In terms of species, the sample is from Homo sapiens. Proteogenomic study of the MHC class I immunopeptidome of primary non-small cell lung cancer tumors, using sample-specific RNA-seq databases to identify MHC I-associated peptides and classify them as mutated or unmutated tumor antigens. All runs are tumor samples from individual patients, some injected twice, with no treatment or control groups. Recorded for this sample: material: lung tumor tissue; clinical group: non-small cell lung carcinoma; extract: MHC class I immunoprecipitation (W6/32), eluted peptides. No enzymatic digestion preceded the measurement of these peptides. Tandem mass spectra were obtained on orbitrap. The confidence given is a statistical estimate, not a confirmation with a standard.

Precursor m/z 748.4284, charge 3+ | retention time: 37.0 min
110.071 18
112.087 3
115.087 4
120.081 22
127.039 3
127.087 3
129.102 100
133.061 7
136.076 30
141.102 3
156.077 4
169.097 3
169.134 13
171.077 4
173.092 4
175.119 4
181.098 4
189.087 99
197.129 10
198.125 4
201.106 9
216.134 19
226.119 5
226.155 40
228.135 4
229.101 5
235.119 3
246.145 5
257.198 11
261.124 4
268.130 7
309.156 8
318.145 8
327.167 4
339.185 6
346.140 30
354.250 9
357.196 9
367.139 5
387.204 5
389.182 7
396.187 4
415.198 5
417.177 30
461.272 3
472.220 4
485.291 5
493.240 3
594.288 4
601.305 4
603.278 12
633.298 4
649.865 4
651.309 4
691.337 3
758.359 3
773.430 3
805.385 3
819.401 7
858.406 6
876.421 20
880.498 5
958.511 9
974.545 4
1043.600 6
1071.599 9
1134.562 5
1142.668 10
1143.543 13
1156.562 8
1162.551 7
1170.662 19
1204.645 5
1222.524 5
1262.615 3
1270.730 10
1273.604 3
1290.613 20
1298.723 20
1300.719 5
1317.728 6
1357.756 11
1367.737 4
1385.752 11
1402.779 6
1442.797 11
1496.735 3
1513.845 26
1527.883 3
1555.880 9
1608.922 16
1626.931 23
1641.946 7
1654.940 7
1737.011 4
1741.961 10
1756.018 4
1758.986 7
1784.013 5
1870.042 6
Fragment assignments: y1 +N at 133.061; y2 +I at 246.145; y4 +SK at 461.272; y10 at 1142.668; y16 at 1758.986; b2 +MP at 229.101; b3 +K at 357.196; b4 +K at 485.291; b13 at 1442.797; b14 +I at 1555.880; b15 +V at 1654.940; b17 +QS at 1870.042; y2-H2O at 228.135; y14-NH3^2 at 773.430; y16-NH3 at 1741.961; b3-H2O at 339.185; a2 at 201.106; a14 at 1527.883; immonium R-NH3 at 112.087; immonium Y at 136.076
Rank 1: MPKKPVLGSYRGQIVQSKIN
Probability correct: 0.90
Other candidates: none close
Mods: none | Mass error: +0.6 ppm | Share of listed intensity explained: 15% | Bonds covered: 11 of 19 | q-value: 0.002 | From protein: Cytoskeleton-associated protein 2 (CKAP2, Q8WWK9) | Organism: Homo sapiens | Order taken from the database: M1-P2, P5-Y10, R11-Q13